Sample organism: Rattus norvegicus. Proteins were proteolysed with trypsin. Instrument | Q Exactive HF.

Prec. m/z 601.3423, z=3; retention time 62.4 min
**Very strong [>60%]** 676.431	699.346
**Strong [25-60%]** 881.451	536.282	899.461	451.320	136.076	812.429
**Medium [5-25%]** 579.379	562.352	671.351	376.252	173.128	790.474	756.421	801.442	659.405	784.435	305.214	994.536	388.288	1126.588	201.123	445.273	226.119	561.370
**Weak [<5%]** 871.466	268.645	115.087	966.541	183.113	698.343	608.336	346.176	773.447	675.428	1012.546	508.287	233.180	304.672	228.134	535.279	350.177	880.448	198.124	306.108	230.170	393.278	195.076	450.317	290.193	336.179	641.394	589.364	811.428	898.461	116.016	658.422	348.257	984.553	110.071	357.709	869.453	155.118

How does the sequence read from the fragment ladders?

Precursor neutral mass is 1801.005 Da (m/z 601.3423, charge state 3+).

y series, C-terminal end first, starting from the mass of water plus a proton (19.018):
y1 451.320: +432.302 = K(+304.21)
y2 579.379: +128.059 = Q
y3 676.431: +97.052 = P
y4 790.474: +114.043 = N
Intact peptide (MH+) less the final y ion: 1011.54 = a gap (residues unknown)

b ladder as read from the N-terminus, with a proton (1.007) as the base:
b1 376.252: +375.245 = A with the terminal +304.21
b2 536.282: +160.030 = C(+57.02)
b3 699.346: +163.064 = Y
b4 812.429: +113.083 = L/I
b5 899.461: +87.032 = S
b6 1012.546: +113.085 = L/I
b7 1126.588: +114.042 = N
The gap from the last b ion to the whole peptide (MH+, less water) is 657.41, which corresponds to a gap (residues unknown)

Matched peptide: [TMTpro]-AC[Carbamidomethyl]YLSINPQK[TMTpro]. Calculated mass: 1801.005 Da. Telling L from I takes more than these masses.

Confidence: 99%
Peak annotations: y1 451.320; y2 579.379; y2 2+ 290.193; y3 676.431; y4 790.474; b1 376.252; b2 536.282; b3 699.346; b4 812.429; b5 899.461; b6 1012.546; b7 1126.588; y2-H2O 561.370; y2-NH3 562.352; y3-H2O 658.422; y3-NH3 659.405; y4-NH3 773.447; b5-H2O 881.451; b6-H2O 994.536; a1 348.257; a2 508.287; a3 671.351; a4 784.435; a5 871.466; a6 984.553; int LS-CO 173.128; int LS-H2O 183.113; int PQ-CO 198.124; int LS 201.123; int PQ 226.119; int IN 228.134; Y immonium 136.076; cleaved tag 305.214